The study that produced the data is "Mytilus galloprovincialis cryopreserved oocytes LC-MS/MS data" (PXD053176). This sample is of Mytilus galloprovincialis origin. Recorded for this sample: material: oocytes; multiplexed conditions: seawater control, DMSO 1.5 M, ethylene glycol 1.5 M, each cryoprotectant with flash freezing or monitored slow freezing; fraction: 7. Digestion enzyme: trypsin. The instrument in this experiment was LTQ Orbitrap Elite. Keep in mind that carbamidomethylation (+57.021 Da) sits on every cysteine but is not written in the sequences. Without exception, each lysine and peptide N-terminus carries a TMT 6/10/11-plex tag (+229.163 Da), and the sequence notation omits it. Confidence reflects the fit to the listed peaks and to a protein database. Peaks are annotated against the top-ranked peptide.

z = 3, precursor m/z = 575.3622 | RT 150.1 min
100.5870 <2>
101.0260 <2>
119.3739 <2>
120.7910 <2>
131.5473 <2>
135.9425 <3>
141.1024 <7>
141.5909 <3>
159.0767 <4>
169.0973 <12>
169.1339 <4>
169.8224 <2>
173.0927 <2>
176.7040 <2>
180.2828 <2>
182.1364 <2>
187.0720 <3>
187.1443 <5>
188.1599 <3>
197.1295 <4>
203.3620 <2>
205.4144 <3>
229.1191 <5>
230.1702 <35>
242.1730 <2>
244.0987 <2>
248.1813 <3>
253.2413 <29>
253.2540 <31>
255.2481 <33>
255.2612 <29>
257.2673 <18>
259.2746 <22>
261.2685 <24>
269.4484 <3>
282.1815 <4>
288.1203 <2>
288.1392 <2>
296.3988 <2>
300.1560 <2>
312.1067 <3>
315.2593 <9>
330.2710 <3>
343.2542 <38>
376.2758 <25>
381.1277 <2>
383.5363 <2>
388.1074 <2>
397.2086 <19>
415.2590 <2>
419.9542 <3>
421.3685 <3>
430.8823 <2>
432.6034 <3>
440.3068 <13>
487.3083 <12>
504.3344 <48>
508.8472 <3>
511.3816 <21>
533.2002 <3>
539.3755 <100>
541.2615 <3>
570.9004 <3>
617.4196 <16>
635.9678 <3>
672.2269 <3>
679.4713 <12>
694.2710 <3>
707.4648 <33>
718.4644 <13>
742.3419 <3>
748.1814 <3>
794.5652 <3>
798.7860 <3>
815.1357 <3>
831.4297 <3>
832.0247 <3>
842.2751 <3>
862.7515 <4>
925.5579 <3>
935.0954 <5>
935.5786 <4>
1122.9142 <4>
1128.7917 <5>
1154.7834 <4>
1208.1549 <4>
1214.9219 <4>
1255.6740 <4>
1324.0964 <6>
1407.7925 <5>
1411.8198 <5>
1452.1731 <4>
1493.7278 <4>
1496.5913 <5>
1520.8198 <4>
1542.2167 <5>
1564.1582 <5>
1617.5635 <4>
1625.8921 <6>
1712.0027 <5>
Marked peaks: 539.3755 b3, 504.3344 y2, 343.2542 b1, 230.1702 tag ion, 707.4648 b5, 376.2758 y1, 511.3816 a3, 397.2086 int. PALD, 617.4196 y3, 718.4644 y4, 440.3068 b2, 487.3083 y2-NH3, 679.4713 a5, 315.2593 a1, 282.1815 int. PAL, 935.5786 b7, 300.1560 int. ALD, 288.1203 int. DAT
Possible peptides: {"LPVPALDATLQK": 0.99}
Modified residues: only the fixed ones | Precursor mass error: -0.1 ppm | Bond coverage: 9 of 11 | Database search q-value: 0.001 | Protein's organism: Mytilus galloprovincialis | Observed mass: 1723.065 Da | Order taken from the database: P4-A5, L6-D7